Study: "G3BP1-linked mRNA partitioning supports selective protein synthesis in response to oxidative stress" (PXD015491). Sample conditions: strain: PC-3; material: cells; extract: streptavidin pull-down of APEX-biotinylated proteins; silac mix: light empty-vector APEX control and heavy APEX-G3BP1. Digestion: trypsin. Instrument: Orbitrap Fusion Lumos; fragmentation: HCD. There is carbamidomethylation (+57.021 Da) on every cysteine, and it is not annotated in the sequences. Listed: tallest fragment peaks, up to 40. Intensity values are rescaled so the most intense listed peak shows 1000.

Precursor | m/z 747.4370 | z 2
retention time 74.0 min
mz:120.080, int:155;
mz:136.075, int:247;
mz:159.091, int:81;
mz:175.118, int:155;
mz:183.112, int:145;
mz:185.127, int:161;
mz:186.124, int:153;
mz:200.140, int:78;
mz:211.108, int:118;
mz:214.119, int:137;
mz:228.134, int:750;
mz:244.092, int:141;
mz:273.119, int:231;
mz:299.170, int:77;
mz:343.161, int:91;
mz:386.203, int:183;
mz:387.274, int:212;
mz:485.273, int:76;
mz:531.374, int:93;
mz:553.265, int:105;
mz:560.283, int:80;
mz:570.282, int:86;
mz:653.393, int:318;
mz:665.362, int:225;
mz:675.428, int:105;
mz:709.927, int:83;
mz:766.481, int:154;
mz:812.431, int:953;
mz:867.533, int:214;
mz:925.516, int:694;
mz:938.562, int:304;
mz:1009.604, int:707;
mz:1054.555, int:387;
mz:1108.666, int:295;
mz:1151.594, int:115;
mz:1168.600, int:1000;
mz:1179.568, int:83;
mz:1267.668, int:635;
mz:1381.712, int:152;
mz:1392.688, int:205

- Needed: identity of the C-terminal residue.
  Arginine, i.e. R.

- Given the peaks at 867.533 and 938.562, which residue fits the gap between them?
  The separation is 71.029, consistent with alanine (A) at residue mass 71.037.

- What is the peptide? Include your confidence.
  SANLVAATLGAILNR(+10)
Confidence in the match: near certain

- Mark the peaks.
  185.127 [y1], 273.119 [b3], 299.170 [y2], 386.203 [b4], 485.273 [b5], 653.393 [y6], 766.481 [y7], 867.533 [y8], 938.562 [y9], 1009.604 [y10], 1108.666 [y11]

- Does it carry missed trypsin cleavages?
  The peptide contains none.

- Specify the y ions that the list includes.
  y1, y2, y6, y7, y8, y9, y10 and y11.

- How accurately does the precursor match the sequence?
  Referenced to the computed m/z of 747.4373, the error is -0.4 ppm.

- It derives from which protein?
  Hexokinase-1 (HK1, P19367), residues 382 to 396.